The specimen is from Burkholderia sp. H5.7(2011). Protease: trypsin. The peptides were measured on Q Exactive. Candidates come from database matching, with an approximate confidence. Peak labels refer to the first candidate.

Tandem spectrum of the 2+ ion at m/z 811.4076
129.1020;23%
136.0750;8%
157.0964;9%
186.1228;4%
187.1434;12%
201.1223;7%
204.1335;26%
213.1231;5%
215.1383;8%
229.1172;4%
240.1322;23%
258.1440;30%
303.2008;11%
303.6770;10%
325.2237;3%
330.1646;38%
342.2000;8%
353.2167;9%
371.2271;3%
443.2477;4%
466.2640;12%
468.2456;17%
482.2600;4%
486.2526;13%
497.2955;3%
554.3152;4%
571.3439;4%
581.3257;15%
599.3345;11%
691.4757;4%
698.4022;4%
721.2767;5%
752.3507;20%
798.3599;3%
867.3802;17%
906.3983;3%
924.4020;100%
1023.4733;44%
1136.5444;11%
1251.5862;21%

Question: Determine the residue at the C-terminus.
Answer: The residue is lysine (K).

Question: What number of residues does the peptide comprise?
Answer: It has 16 residues.

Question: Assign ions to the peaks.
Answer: 204.1335 y2 | 303.2008 y3 | 466.2640 y4 | 752.3507 y7 | 867.3802 y8 | 924.4020 y9 | 1023.4733 y10 | 1136.5444 y11 | 1251.5862 y12 | 157.0964 b2 | 258.1440 b3 | 371.2271 b4 | 486.2526 b5 | 599.3345 b6 | 698.4022 b7 | 186.1228 y2-H2O | 906.3983 y9-H2O | 240.1322 b3-H2O | 353.2167 b4-H2O | 468.2456 b5-H2O | 581.3257 b6-H2O | 129.1020 a2 | 571.3439 a6 | 187.1434 int(TL-CO) | 201.1223 int(VT) | 215.1383 int(TL) | 229.1172 int(LD) | 330.1646 int(TLD) | 342.2000 int(LDL) | 443.2477 int(TLDL) | 136.0750 imm(Y)

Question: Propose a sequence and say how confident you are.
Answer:
1) GVTLDLVGDGNDYVGK: near certain

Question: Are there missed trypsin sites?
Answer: There are none.

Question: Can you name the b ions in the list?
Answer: b2, b3, b4, b5, b6 and b7.